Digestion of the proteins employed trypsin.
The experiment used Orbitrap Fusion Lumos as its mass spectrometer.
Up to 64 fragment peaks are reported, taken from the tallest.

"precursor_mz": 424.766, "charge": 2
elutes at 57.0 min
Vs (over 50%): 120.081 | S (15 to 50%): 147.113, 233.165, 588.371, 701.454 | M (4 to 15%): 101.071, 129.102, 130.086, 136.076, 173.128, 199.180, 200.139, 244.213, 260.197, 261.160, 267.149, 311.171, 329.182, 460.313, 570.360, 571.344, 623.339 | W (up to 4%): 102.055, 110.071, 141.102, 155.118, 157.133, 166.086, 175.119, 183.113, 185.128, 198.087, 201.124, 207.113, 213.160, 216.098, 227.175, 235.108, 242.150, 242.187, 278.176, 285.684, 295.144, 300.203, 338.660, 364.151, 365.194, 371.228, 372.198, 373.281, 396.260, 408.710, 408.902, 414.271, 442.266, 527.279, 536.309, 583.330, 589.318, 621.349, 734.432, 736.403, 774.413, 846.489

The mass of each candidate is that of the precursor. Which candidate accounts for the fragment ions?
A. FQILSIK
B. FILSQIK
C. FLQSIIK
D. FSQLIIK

The peptide is FLQSIIK (C).

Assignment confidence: very high
Assignments: 101.071 = imm(Q), 120.081 = imm(F), 129.102 = y1-18, 130.086 = y1-17, 147.113 = y1, 173.128 = internal SI-28, 183.113 = internal SI-18, 198.087 = internal QS-18, 199.180 = internal II-28, 201.124 = internal SI, 216.098 = internal QS, 227.175 = internal II, 233.165 = a2, 242.150 = internal LQ, 242.187 = y2-18, 260.197 = y2, 261.160 = b2, 285.684 = y5-18(2+), 311.171 = internal LQS-18, 329.182 = internal LQS, 373.281 = y3, 442.266 = internal LQSI, 460.313 = y4, 570.360 = y5-18, 571.344 = y5-17, 588.371 = y5, 701.454 = y6